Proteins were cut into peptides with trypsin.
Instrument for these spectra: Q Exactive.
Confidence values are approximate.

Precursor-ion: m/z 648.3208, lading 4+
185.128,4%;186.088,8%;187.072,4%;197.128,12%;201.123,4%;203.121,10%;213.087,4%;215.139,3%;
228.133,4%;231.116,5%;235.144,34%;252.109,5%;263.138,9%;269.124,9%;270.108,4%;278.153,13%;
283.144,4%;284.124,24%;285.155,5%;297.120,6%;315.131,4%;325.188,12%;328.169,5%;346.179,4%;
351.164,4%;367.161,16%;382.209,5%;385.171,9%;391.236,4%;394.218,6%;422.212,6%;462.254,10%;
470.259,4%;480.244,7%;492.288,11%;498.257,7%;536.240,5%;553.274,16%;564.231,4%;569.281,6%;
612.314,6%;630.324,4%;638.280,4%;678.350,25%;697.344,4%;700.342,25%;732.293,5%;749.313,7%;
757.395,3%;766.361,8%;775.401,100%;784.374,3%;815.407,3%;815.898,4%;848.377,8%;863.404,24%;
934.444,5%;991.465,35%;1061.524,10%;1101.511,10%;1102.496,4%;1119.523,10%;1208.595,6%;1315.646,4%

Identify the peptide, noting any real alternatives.
YVGDEGQVLGINHFGASAPGETIMK
Confidence: 0.99

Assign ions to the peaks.
235.144: a2
263.138: b2
278.153: y2
284.124: int. PGE
285.155: int. GQV
297.120: int. EGQ-H2O
315.131: int. EGQ
328.169: int. TIM-H2O
346.179: int. TIM
385.171: int. PGET
391.236: y3
422.212: int. GINH
492.288: y4
498.257: int. PGETI
564.231: b5
678.350: y6
732.293: b7-NH3
749.313: b7
757.395: y7-H2O
775.401: y7
815.407: y16(2+)
848.377: b8
1061.524: y11
1208.595: y12
Probable co-eluting peptide: MVGQTIPVQGAYFNYTR, 3+, precursor 648.99. Ions: b2 231.116, y4 553.274, b6 630.324, y5 700.342, y6 863.404, y7 934.444, y8 991.465, y9 1119.523, y11 1315.646